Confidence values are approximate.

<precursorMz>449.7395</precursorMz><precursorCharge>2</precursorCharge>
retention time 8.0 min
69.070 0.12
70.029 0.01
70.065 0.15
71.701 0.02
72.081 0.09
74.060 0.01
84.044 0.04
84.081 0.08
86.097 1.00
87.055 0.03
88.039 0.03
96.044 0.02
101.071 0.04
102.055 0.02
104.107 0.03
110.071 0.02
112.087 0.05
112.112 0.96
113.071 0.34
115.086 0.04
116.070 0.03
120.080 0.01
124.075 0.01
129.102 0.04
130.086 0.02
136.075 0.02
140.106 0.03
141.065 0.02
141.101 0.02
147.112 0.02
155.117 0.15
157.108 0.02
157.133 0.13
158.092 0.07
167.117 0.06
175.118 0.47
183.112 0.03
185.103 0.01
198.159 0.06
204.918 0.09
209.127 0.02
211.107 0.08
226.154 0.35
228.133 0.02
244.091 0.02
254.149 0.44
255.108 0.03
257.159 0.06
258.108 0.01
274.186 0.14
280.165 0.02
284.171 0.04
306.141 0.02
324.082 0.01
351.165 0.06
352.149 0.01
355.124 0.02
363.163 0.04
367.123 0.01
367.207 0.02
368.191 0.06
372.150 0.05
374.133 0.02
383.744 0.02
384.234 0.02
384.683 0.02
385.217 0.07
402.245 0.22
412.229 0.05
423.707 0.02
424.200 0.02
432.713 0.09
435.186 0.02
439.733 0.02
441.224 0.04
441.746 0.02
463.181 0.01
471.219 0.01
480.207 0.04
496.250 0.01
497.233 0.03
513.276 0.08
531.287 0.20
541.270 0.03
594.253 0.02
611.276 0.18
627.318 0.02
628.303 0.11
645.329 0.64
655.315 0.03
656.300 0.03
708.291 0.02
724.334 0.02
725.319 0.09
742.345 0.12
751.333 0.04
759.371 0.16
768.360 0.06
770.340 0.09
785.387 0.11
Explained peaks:
mz,ion
70.065,imm. P
72.081,imm. V
84.044,imm. E-18
86.097,imm. L/I
87.055,imm. N
102.055,imm. E
112.087,imm. R-17
129.102,a1
157.108,y1-18
158.092,y1-17
175.118,y1
226.154,a2
228.133,int. NI
244.091,int. NE
254.149,b2
351.165,b3-17
368.191,b3
384.234,y3-18
385.217,y3-17
402.245,y3
441.224,p-17^2
471.219,int. NENI
480.207,b4-17
497.233,b4
513.276,y4-18
531.287,y4
594.253,b5-17
611.276,b5
627.318,y5-18
628.303,y5-17
645.329,y5
Putative peptide: (+57.02)-VPNENIR (prob. 40%)

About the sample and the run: Sample: Mus musculus. Protease used: trypsin. These are HCD spectra acquired on Q Exactive.